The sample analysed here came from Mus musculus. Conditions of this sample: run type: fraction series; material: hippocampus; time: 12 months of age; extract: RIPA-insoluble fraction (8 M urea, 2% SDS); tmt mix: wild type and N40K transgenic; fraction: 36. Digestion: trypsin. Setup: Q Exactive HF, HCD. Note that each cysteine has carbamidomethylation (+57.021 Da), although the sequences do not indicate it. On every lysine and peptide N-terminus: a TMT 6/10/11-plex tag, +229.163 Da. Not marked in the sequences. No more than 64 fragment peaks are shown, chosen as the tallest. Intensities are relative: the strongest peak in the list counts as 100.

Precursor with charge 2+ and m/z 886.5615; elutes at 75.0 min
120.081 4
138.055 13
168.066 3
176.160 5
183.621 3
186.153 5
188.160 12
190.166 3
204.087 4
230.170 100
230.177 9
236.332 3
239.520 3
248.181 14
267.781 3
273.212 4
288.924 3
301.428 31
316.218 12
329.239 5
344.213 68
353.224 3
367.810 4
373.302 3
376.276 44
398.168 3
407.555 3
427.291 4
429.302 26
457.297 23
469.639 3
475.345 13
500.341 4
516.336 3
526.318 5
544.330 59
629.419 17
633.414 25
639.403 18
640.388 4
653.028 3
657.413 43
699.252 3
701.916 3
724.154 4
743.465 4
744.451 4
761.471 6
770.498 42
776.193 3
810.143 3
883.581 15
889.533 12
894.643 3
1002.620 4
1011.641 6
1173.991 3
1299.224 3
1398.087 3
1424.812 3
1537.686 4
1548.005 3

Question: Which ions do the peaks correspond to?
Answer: 376.276 y1; 475.345 y2; 633.414 y4; 761.471 y5; 889.533 y6; 1002.620 y7; 344.213 b1; 457.297 b2; 544.330 b3; 657.413 b4; 770.498 b5; 883.581 b6; 1011.641 b7; 743.465 y5-18; 744.451 y5-17; 526.318 b3-18; 639.403 b4-18; 640.388 b4-17; 316.218 a1; 429.302 a2; 516.336 a3; 629.419 a4; 427.291 ISLL internal; 230.170 whole tag

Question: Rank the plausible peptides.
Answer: {"NISLLIQQGTVK": "firm, 99%"}

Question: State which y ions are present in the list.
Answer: y1, y2, y4, y5, y6 and y7.